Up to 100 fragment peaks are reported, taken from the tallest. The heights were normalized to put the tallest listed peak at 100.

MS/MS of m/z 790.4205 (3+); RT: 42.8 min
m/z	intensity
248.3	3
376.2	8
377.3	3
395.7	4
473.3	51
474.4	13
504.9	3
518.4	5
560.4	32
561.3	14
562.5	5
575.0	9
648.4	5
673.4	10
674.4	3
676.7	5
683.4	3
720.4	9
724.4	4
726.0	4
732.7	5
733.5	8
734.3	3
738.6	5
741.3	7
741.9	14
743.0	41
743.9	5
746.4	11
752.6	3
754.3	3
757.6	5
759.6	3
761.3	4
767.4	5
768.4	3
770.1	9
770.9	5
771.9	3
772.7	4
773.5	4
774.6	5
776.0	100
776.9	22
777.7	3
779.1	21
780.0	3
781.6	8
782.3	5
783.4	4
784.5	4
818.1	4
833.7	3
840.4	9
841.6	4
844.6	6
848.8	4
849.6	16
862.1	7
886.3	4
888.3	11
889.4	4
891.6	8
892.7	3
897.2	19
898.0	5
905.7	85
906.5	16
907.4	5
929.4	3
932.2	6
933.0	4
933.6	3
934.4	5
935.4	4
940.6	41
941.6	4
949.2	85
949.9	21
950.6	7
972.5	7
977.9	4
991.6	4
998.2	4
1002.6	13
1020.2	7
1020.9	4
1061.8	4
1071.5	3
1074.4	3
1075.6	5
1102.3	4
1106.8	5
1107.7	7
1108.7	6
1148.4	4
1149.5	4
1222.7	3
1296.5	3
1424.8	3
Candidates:
  FNGGGHINHTIFWTNLSPK(tmt) (prob. 99%)
Mods: a TMT 6/10/11-plex tag on K19
Molecular formula: C107[13C]4H162N29[15N]O28
Calculated mass: 2368.2279 Da
Error: +4.9 ppm
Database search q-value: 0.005
Residues the ladder does not order: F1-I7, N8-H9, T10-I11, T14-N15
Peak labels: [(376.2, "y(1)"), (473.3, "y(2)"), (474.4, "y(2) isotope"), (560.4, "y(3)"), (561.3, "y(3) isotope"), (575.0, "b(11)^2+"), (648.4, "b(12)^2+"), (673.4, "y(4)"), (674.4, "y(4) isotope"), (683.4, "b(7)"), (848.8, "b(15)^2+"), (888.3, "y(6)"), (889.4, "y(6) isotope"), (891.6, "y(13)-18^2+"), (905.7, "b(16)^2+"), (934.4, "b(9)"), (935.4, "b(9) isotope"), (949.2, "b(17)^2+")]

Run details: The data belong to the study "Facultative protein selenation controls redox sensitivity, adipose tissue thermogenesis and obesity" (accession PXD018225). This sample is of Mus musculus origin. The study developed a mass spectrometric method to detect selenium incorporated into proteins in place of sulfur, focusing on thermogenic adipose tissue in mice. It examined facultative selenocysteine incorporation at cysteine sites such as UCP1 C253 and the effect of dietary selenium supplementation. Proteolysis: trypsin. Fragmentation by CID; spectra measured on LTQ Orbitrap Velos. MS2 resolution: low (0.5 m/z tolerance).